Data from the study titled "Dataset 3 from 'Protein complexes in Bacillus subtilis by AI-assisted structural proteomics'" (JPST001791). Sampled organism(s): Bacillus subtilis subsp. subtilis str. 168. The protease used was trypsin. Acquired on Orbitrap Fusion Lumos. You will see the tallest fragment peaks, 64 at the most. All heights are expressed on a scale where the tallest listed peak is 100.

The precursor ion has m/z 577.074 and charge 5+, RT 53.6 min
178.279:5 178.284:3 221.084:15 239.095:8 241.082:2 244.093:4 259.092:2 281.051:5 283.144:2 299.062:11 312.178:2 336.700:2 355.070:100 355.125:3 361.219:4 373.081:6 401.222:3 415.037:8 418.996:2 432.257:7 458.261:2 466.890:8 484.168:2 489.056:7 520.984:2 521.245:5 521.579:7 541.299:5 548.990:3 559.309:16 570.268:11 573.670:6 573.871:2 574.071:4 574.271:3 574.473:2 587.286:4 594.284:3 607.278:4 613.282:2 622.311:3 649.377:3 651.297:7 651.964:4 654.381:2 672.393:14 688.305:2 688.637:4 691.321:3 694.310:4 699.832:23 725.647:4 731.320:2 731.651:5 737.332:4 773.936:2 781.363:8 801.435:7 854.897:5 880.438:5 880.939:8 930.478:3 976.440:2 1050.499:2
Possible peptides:
#1 KITDTIEENEFYPNHEAIDFYHR, 0.99
Modified residues: none | Molecular formula: C130H185N33O42 | Bonds covered: 14 of 22 | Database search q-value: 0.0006 | Organism: Bacillus subtilis | Precursor neutral mass: 2880.334 Da
What each peak is:
y2 312.18
y4 622.31
y5 737.33
y8 1050.50
y9++ 594.28
y11++ 699.83
y11+++ 466.89
y12++ 781.36
y12+++ 521.25
y13++ 854.90
y13+++ 570.27
y14+++ 613.28
y15++ 976.44
y16+++ 694.31
b4 458.26
b5 559.31
b6 672.39
b6++ 336.70
b7 801.44
b7++ 401.22
b8 930.48
b10++ 587.29
y11-NH3++ 691.32
b5-H2O 541.30
b6-H2O 654.38
prec-NH3^5 573.67
y12+++ 13C 521.58
prec-NH3^5 13C 573.87
prec-NH3^5 13C2 574.07
prec-NH3^5 13C3 574.27